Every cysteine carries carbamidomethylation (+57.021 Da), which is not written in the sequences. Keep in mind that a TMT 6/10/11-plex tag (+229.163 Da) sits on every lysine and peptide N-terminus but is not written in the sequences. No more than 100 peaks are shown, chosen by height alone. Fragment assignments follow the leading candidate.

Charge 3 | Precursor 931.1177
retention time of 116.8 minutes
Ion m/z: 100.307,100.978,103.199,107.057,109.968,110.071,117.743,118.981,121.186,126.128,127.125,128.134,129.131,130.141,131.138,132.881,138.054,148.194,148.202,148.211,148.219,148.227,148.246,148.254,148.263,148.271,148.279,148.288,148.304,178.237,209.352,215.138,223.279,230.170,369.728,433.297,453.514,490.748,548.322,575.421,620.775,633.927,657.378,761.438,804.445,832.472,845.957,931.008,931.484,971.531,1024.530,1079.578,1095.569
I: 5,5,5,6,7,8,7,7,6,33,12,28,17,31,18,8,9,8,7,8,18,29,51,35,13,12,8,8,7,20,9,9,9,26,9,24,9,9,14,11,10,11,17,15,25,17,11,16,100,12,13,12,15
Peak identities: [(126.128, "reporter ion"), (127.125, "reporter ion"), (128.134, "reporter ion"), (129.131, "reporter ion"), (130.141, "reporter ion"), (131.138, "reporter ion"), (230.170, "cleaved tag"), (433.297, "y2"), (548.322, "y3"), (657.378, "b4"), (761.438, "y5"), (804.445, "b5"), (832.472, "y6"), (1024.530, "b7"), (1095.569, "b8")]
Proposed peptide: QIGEFYGATECNCSIANVDGK
How sure: 90%
Mods: only the fixed ones | Mass error: -1.6 ppm | Bonds covered: 8 of 20 | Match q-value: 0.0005 | Organism: Felis catus | Measured neutral mass: 2790.331 Da | Order taken from the database: Q1-E4, Y6-G7, T9-I15, N17-V18, G20-K21

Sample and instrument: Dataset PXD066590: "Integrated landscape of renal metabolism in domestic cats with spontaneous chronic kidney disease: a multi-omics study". The sample was obtained from Felis catus. Cleaved with trypsin. Mass spectrometer used: Orbitrap Fusion Lumos.